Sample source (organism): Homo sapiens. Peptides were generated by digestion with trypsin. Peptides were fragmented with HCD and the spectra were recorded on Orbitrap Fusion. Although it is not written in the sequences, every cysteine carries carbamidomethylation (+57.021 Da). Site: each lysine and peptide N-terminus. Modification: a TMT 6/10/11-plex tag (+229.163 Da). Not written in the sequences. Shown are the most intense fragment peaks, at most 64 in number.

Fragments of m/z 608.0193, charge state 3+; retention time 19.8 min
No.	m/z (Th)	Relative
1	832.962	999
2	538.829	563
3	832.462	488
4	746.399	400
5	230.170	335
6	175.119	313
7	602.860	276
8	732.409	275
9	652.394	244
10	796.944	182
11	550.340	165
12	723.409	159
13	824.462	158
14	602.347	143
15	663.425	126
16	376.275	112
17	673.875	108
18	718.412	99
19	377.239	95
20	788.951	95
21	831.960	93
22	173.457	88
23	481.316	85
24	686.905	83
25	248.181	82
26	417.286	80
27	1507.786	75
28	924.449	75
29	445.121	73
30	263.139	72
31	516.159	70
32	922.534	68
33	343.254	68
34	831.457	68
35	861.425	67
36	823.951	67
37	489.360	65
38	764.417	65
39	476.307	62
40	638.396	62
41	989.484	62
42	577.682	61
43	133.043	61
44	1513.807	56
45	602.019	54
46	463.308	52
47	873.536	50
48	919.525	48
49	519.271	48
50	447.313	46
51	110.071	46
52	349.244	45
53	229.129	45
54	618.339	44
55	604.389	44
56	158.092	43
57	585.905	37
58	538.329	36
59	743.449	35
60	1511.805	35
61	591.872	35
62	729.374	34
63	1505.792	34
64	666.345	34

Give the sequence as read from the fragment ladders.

Precursor (3+) at m/z 608.0193: neutral mass 1821.036 Da.

With water plus a proton (19.018) as the starting point, the y ladder from the C-terminus reads:
y1 175.119: +156.101 = R
y(n) 519.271: +344.152 = a gap, not read here
y(n) 618.339: +99.068 = V
y(n) 746.399: +128.060 = Q
y(n) 861.425: +115.026 = D
y(n) 989.484: +128.059 = Q
Step from the last y ion to MH+: 832.56 = a gap, not read here

b series, reading in from the N-terminus, initial value a proton (1.007):
b1 377.239: +376.232 = F with the terminal +229.16
b2 476.307: +99.068 = V

Given the precursor mass, the b ion at 476.307 and the y ion at 989.484 break bonds that are 357.26 apart: K(+229.16)

These steps get as far as FVKQDQV[344.152]R, leaving the gaps open.

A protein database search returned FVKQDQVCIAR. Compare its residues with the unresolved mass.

344.152 = C(+57.02)IA (calculated 344.152)
Whole peptide: calculated 1821.034 Da, measured 1821.036.

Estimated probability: 0.99
Peak identities: {"133.043": "Imm-C(cam)", "158.092": "y1-17", "175.119": "y1", "229.129": "y2-17", "230.170": "intact tag", "349.244": "a1", "377.239": "b1", "417.286": "b3(2+)", "476.307": "b2", "481.316": "b4(2+)", "519.271": "y4", "538.829": "b5(2+)", "602.019": "p-18(3+)", "602.347": "p-17(3+)", "602.860": "b6(2+)", "618.339": "y5", "652.394": "b7(2+)", "673.875": "y9(2+)", "723.409": "y10(2+)", "729.374": "y6-17", "732.409": "b8(2+)", "746.399": "y6", "788.951": "b9(2+)", "824.462": "b10(2+)", "861.425": "y7", "989.484": "y8"}